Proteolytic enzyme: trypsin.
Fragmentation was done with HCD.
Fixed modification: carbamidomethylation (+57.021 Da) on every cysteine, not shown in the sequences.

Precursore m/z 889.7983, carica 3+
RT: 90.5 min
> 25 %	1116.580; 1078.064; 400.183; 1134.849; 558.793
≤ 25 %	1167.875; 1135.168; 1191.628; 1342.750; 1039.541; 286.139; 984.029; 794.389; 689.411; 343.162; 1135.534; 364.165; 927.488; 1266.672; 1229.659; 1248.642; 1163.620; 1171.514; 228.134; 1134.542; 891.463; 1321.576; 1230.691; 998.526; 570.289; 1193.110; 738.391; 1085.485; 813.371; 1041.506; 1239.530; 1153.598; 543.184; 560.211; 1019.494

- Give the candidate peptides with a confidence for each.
  [Carbamyl]-ELGGLGMLSMGHVLIPQSDLRWSK [firm, 99%]

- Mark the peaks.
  {"internal LGG": 228.13, "b(2)": 286.14, "b(3)": 343.16, "b(4)": 400.18, "y(9)^2+": 558.79, "b(6)": 570.29, "y(5)": 689.41, "y(7)": 891.46, "y(16)^2+": 927.49, "y(17)^2+": 984.03, "y(19)^2+": 1078.06, "y(9)": 1116.58, "y(22)^2+": 1191.63, "y(10)": 1229.66, "y(11)": 1342.75}